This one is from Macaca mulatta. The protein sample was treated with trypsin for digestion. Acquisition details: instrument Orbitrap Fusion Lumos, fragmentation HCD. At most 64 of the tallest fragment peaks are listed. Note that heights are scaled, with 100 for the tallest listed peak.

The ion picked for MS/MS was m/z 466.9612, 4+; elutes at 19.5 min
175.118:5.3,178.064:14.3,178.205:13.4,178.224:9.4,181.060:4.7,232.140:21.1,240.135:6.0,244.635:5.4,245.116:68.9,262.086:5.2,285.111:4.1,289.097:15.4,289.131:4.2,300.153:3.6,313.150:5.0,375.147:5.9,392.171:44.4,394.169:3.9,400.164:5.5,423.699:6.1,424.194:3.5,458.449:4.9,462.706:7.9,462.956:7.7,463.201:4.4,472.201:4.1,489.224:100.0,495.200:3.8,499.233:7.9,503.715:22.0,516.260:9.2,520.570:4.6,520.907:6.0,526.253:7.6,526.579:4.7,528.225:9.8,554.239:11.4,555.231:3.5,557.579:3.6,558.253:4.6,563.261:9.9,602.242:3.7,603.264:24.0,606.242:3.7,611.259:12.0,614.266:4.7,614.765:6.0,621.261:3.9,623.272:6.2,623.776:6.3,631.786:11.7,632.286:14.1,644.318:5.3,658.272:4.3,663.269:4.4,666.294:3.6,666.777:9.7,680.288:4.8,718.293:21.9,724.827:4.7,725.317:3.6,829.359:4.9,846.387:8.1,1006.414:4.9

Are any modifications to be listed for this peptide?
Yes, modified as follows: carbamidomethylation on C1, carbamidomethylation on C8 and carbamidomethylation on C13.

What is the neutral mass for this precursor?
The value is 1863.816 Da, the product of (m/z − 1.00728) and 4.

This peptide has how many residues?
Residues: 15.

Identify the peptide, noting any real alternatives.
  C[Carbamidomethyl]QKVQNTC[Carbamidomethyl]KDNPC[Carbamidomethyl]GR | 99%

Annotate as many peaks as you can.
y(1) (175.118); y(2) (232.140); y(4)^2 (245.116); TC[Carbamidomethyl] internal (262.086); b(2) (289.097); C[Carbamidomethyl]K internal (289.131); y(3)-NH3 (375.147); y(3) (392.171); b(3)-NH3 (400.164); y(7)^2 (423.699); parent-NH3^4 (462.706); parent-NH3^4+i (462.956); y(4)-NH3 (472.201); y(4) (489.224); y(8)-NH3^2 (495.200); b(4)-NH3 (499.233); y(8)^2 (503.715); b(4) (516.260); y(13)^3 (526.253); y(9)^2 (554.239); y(5) (603.264); y(10)^2 (611.259); b(10)-NH3^2 (623.272); b(10)-NH3^2+i (623.776); b(10)^2 (631.786); b(10)^2+i (632.286); b(5) (644.318); y(11)-NH3^2 (666.777); b(11)-NH3^2 (680.288); y(6) (718.293); y(12)^2 (724.827); y(7)-NH3 (829.359); y(7) (846.387); y(8) (1006.414)